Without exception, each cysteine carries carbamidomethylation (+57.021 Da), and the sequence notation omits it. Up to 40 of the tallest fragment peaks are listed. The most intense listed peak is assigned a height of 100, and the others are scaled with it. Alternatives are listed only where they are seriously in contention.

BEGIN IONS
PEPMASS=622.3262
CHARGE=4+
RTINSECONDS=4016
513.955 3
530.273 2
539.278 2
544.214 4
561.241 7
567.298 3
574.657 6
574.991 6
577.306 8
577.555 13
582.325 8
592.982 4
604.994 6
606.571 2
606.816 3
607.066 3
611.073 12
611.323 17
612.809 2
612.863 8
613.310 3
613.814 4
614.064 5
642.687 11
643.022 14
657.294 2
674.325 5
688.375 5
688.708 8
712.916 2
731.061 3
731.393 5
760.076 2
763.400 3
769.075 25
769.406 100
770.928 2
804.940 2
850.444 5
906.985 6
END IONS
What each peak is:
- y4, 561.241
- y5, 674.325
- b14++, 712.916
- b15+++, 513.955
- b16++, 850.444
- b16+++, 567.298
- b17++, 906.985
- b17+++, 604.994
- b18+++, 642.687
- b19+++, 688.375
- b20+++, 731.061
- b21+++, 769.075
- y4-NH3, 544.214
- y5-NH3, 657.294
- b18+++ iso1, 643.022
- b19+++ iso1, 688.708
- b20+++ iso1, 731.393
Likeliest peptide: IIGDRQTGKTAVALDCILHQNY
Est. probability: 0.90
Modifications: only the fixed ones
Matched intensity: 34%
Backbone bonds with an ion: 8 of 21
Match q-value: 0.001
Species: Chlamydomonas reinhardtii
Neutral mass: 2485.276 Da
Order taken from the database: I1-L14

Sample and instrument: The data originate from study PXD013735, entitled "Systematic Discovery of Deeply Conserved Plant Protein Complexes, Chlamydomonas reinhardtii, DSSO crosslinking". Species: Chlamydomonas reinhardtii. Co-fractionation and crosslinking mass spectrometry to discover conserved protein complexes in Chlamydomonas reinhardtii. A native cell extract was separated by size exclusion chromatography. Each fraction was crosslinked with DSSO and digested with trypsin or chymotrypsin, and each digest was run twice. The sample: run type: fraction series; strain: UTEX 90; material: whole-cell native extract; treatment: DSSO crosslinking (0.5 mM, 1 hour); extract: size exclusion chromatography fraction of native extract; fraction: SEC fraction 14. Digested with chymotrypsin. The mass spectrometer used was Orbitrap Fusion Lumos, with CID as the fragmentation method.